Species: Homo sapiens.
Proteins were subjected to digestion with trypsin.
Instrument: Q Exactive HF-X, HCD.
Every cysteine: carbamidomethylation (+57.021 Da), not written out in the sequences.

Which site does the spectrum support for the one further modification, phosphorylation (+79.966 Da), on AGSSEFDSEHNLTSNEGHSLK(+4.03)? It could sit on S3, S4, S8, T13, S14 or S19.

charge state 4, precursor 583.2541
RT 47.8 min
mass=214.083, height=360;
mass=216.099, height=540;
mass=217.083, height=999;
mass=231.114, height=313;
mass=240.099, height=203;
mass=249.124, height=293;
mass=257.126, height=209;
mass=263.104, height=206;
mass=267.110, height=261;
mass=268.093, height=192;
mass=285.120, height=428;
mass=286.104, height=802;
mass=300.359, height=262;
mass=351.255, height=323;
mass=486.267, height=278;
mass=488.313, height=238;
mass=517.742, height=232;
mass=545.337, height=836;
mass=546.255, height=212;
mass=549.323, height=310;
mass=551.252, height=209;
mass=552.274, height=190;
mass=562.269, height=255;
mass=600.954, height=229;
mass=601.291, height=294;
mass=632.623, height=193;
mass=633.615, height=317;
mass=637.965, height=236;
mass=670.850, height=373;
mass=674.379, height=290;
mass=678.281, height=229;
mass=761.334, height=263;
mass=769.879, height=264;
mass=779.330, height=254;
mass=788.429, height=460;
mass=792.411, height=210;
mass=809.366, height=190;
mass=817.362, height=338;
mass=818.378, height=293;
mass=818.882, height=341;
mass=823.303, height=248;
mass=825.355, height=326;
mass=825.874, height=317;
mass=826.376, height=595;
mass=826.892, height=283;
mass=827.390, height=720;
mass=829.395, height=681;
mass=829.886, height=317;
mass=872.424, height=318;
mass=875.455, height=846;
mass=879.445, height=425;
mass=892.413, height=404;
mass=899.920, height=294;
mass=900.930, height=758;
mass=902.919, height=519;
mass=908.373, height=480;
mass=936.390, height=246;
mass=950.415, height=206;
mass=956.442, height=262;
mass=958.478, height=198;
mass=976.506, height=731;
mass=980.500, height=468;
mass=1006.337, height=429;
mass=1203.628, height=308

The modification is on S8: AGSSEFDS(+79.97)EHNLTSNEGHSLK(+4.03). A modification at S8 accounts for y14+++ at 546.255 and y16+++ at 633.615, whereas one at S4 does not. The observation of b3 at 216.099, y14+++ at 546.255 and y16+++ at 633.615 is consistent with S8 and inconsistent with S3. y12++ at 670.850, y9 at 976.506 and y11 at 1203.628: consistent with S8, not with T13.

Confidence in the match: 0.98
Fragment ions: y3 351.255, y4 488.313, y5 545.337, y6 674.379, y7 788.429, y8 875.455, y9 976.506, y11 1203.628, y12++ 670.850, y14+++ 546.255, y16+++ 633.615, b3 216.099, y14-H3PO4++ 769.879, y15-H3PO4++ 827.390, y16-H3PO4++ 900.930, b4-H2O 285.120